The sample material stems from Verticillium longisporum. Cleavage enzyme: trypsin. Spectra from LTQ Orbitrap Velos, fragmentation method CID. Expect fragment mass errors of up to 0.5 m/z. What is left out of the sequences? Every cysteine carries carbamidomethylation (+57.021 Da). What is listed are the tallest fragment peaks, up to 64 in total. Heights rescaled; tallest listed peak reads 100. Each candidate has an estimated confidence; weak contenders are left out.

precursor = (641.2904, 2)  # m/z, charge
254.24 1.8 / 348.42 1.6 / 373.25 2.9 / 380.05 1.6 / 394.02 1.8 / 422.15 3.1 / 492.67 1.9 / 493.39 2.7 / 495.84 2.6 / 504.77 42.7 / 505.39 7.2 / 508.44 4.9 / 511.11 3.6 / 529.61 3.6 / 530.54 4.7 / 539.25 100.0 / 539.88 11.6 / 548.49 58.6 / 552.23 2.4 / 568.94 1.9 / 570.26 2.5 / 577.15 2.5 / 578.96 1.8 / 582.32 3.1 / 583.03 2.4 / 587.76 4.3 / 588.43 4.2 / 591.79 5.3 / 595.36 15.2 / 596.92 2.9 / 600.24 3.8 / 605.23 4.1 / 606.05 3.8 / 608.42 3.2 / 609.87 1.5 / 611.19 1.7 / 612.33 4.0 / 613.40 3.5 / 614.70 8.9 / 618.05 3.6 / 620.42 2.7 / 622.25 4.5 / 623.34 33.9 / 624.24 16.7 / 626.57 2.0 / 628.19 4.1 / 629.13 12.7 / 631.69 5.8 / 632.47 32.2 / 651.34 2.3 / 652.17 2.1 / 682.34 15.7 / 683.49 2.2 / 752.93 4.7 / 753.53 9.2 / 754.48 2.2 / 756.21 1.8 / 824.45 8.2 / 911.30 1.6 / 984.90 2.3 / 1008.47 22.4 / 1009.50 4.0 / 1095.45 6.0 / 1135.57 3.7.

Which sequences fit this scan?
- VSSPSAASSCNSK | near certain, 99%

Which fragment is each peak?
y11-18^2 at 539.25; y11^2 at 548.49; y10^2 at 504.77; prec-18^2 at 632.47; y10 at 1008.47; y6 at 682.34; y5 at 595.36; y7 at 753.53; y8 at 824.45; y11 at 1095.45; y12^2 at 591.79; y4 at 508.44; y10+i at 1009.50; b7 at 600.24; b12 at 1135.57; b7-18 at 582.32; y7+i at 754.48; y6+i at 683.49

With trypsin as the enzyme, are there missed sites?
None.

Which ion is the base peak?
Ion: y11-18^2. m/z: 539.25. Corresponds to the last 11 residues (SPSAASSCNSK), charge 2+ after loss of water.